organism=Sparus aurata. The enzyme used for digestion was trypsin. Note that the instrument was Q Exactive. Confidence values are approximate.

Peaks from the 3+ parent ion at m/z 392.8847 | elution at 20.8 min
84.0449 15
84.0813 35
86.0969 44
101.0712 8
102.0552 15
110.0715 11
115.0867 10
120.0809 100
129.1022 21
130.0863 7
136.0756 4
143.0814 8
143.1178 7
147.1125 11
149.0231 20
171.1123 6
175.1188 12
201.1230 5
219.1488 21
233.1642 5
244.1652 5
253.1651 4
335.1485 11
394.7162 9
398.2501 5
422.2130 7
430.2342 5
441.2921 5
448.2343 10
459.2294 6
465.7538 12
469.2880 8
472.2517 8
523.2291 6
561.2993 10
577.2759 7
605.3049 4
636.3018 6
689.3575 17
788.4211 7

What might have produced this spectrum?
FVAAVQEREK
Confidence: high
Alternative assignments: none in contention

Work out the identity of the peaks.
120.0809 Imm-F | 84.0813 Imm-K-NH3 | 129.1022 y_1-H2O | 219.1488 a_2 | 689.3575 y_5 | 84.0449 Imm-E-H2O | 102.0552 Imm-E | 465.7538 y_8++ | 147.1125 y_1 | 561.2993 y_4 | 394.7162 y_6++ | 101.0712 Imm-Q | 788.4211 y_6 | 130.0863 y_1-NH3 | 430.2342 y_7++

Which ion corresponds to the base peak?
It is Imm-F at m/z 120.0809: the immonium ion of phenylalanine.

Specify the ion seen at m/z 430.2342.
m/z 430.2342 represents y_7++, namely the last 7 residues (AVQEREK), charge 2+.

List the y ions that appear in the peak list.
y1, y4, y5, y6, y7 and y8.